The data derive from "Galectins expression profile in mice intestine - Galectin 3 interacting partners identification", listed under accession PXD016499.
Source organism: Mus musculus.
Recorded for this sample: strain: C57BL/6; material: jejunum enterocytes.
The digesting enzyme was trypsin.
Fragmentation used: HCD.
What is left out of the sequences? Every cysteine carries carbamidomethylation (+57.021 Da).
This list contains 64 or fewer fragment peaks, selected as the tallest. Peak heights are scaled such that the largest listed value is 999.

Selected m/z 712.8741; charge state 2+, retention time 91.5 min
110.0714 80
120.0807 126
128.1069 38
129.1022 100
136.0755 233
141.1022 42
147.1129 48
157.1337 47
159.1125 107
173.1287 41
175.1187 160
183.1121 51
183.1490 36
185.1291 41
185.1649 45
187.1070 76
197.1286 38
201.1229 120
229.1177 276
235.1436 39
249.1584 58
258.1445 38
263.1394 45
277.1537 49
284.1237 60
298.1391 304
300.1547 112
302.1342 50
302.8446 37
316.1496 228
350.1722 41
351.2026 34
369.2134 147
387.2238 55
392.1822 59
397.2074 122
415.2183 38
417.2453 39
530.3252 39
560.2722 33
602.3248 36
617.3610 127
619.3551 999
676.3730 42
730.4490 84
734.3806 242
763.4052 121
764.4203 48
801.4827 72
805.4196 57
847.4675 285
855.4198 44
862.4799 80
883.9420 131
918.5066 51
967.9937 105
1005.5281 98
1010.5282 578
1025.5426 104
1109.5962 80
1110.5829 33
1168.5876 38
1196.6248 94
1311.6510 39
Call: LDSVYLDPLAYR
Estimated probability: 0.99
Modified residues: none | Molecular formula: C66H101N15O20 | Theoretical neutral mass: 1423.7347 Da | Precursor error: -0.8 ppm | Matched intensity: 66% | Cleavages seen: 8 of 11 | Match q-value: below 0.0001 | Taxon: Mus musculus | Residues the ladder does not order: P8-Y11
Peak identities:
y1 175.1187
y5 619.3551
y6 734.3806
y7 847.4675
y8 1010.5282
y9 1109.5962
y10 1196.6248
y11 1311.6510
b2 229.1177
b3 316.1496
b4 415.2183
y5-NH3 602.3248
b3-H2O 298.1391
b4-H2O 397.2074
b5-H2O 560.2722
a2 201.1229
a4 387.2238
internal LA-CO 157.1337
internal SV-CO 159.1125
internal LA 185.1291
internal SV 187.1070
internal VY-CO 235.1436
internal YL-CO 249.1584
internal VY 263.1394
internal YL 277.1537
internal DSV-H2O 284.1237
internal DSV 302.1342
internal SVY 350.1722
internal YLD 392.1822
Y immonium 136.0755
Likely interfering peptide: GVTYSLESFLGPR (2+, m/z 713.37): b3 258.1445, y6 676.3730, y7 805.4196, y8 918.5066, y9 1005.5281